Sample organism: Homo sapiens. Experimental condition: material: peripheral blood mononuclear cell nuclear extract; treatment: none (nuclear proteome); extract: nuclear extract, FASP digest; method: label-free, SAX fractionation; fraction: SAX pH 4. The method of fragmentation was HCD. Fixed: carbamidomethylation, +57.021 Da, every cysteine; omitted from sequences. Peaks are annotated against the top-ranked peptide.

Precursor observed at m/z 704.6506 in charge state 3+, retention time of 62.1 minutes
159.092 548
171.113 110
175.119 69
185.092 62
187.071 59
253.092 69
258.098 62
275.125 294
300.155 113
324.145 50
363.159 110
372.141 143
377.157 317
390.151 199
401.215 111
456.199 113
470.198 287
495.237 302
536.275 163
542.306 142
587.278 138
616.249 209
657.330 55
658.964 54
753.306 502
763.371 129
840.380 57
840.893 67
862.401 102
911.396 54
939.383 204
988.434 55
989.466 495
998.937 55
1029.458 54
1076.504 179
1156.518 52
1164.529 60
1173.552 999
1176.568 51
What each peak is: y1 = 175.119, y3 = 401.215, y6 = 763.371, y8 = 989.466, y8^2 = 495.237, y9 = 1076.504, y10 = 1173.552, y10^2 = 587.278, y16^3 = 658.964, b2 = 275.125, b3 = 390.151, b5 = 616.249, b6 = 753.306, b6^2 = 377.157, b7 = 939.383, b7^2 = 470.198, y10-17 = 1156.518, b3-18 = 372.141, a7 = 911.396, PS internal = 185.092, HD internal = 253.092, HW internal = 324.145, immonium W = 159.092
Hits:
  HHDPEHWPSPETFNPER (0.99)
Formula: C94H126N28O29; Mass error: +2.6 ppm; Share of listed intensity explained: 79%; Source protein: Thromboxane-A synthase (TBXAS1, P24557); Neutral mass: 2110.930 Da; Stretches of unproven order: P4-E5, P10-E11, T12-N14, P15-E16